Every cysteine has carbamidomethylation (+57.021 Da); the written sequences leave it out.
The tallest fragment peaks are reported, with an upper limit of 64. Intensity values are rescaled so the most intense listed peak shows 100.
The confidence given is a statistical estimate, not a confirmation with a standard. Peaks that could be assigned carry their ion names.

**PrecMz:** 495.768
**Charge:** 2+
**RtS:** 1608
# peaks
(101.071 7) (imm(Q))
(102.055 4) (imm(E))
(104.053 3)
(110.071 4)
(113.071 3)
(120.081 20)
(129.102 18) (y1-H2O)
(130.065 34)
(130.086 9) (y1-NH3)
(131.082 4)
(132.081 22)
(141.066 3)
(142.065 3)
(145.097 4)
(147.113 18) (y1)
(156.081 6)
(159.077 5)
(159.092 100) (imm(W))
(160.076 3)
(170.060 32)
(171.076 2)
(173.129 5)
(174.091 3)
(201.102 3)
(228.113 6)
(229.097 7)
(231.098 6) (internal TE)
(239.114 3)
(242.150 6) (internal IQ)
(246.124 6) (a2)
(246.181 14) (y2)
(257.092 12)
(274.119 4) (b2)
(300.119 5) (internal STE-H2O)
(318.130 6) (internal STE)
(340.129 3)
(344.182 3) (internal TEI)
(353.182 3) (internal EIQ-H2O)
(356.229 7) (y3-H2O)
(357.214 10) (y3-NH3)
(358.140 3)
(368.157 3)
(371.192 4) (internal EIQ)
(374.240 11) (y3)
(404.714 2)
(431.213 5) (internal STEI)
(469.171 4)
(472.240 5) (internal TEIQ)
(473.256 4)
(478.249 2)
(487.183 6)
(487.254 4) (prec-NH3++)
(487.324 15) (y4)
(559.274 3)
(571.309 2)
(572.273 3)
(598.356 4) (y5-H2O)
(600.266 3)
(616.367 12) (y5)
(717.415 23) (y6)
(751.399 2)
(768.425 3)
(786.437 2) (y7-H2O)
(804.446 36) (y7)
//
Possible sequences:
* WSTEIQVK (prob. 99%)
Modifications: none
Elemental formula: C45H71N11O14
From protein: Uromodulin (Umod, Q91X17)
Species: Mus musculus
Neutral mass: 989.521 Da
Order not shown by the fragments: none

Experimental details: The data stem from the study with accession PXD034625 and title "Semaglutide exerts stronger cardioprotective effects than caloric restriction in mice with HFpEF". The sample material stems from Mus musculus. Sample details: material: blood plasma. Enzymatic digestion was performed using trypsin. Fragmentation | HCD.